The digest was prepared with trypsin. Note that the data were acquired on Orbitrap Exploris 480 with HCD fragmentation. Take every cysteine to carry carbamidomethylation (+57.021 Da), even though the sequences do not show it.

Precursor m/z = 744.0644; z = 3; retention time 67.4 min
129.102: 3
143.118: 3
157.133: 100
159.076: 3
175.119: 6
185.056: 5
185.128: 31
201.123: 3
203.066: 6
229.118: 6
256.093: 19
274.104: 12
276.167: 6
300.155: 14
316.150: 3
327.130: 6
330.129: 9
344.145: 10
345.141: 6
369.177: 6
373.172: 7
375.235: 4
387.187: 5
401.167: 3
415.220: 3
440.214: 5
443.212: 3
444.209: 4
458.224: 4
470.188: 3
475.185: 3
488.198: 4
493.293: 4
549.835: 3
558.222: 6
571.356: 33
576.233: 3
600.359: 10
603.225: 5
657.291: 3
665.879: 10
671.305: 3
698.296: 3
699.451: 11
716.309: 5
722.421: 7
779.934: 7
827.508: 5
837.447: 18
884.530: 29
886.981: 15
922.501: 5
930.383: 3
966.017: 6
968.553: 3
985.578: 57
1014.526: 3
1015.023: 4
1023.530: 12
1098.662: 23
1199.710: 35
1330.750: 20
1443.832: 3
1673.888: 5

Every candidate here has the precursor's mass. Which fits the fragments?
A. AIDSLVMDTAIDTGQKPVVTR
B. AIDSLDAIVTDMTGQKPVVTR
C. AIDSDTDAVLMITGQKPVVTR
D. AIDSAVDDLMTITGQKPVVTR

Selected: D, AIDSAVDDLMTITGQKPVVTR. For the b and y ions, the match counts are 15 for A, 15 for B, 17 for C and 28 for D.

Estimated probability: 0.99
What each peak is: y1 +R = 175.119, y2 +T = 276.167, y3 +V = 375.235, y5 +PV = 571.356, y6 +K = 699.451, y7 +Q = 827.508, y8 +G = 884.530, y9 +T = 985.578, y9(2+) = 493.293, y10 +I = 1098.662, y10(2+) = 549.835, y11 +T = 1199.710, y11(2+) = 600.359, y12 +M = 1330.750, y12(2+) = 665.879, y13 +L = 1443.832, y13(2+) = 722.421, y14(2+) +D = 779.934, y15 +D = 1673.888, y15(2+) = 837.447, y16(2+) +V = 886.981, y17(2+) +A = 922.501, y18(2+) +S = 966.017, y19(2+) +D = 1023.530, b2 +AI = 185.128, b3 +D = 300.155, b4 +S = 387.187, b5 +A = 458.224, y9-NH3 = 968.553, y19-H2O(2+) = 1014.526, y19-NH3(2+) = 1015.023, b4-H2O = 369.177, b5-H2O = 440.214, a2 = 157.133, SA internal = 159.076, DS-H2O internal = 185.056, VT internal = 201.123, DS internal = 203.066, ID internal = 229.118, DSA-H2O internal = 256.093, DSA internal = 274.104, IDS internal = 316.150, VDD internal = 330.129, DDL internal = 344.145, DSAV internal = 373.172, AVDD internal = 401.167, VDDL internal = 443.212, DDLM internal = 475.185